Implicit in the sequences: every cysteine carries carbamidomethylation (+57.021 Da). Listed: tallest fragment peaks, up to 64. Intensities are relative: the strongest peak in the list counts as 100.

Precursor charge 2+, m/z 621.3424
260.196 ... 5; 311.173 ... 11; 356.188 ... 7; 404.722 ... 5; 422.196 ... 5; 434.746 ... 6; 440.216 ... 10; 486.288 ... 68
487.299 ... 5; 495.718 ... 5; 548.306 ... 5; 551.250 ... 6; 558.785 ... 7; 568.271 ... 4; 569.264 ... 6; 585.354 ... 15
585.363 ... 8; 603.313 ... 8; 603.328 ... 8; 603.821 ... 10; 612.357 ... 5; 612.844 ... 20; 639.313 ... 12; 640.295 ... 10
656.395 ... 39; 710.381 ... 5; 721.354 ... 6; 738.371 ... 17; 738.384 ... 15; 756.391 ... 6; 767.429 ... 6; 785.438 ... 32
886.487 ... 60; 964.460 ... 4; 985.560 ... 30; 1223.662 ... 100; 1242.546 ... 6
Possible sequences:
#1 QQVTEAVPELK, probability 99%
Modifications: none
Calculated monoisotopic mass: 1240.6663 Da
Precursor mass error: +3.2 ppm
Bonds covered: 7 of 10
Observed mass: 1240.670 Da
Order not shown by the fragments: P8-E9, L10-K11
Peak annotations: 260.196 = y2, 486.288 = y4, 585.363 = y5, 656.395 = y6, 785.438 = y7, 886.487 = y8, 985.560 = y9, 356.188 = b3, 756.391 = b7, 767.429 = y7-H2O, 434.746 = y8-H2O^2, 548.306 = y10-H2O^2, 440.216 = b4-NH3, 568.271 = b5-H2O, 569.264 = b5-NH3, 639.313 = b6-H2O, 640.295 = b6-NH3, 738.384 = b7-H2O, 964.460 = b9-H2O

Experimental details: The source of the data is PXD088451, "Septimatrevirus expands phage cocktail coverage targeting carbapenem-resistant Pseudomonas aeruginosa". The digesting enzyme was trypsin. Measured on timsTOF HT.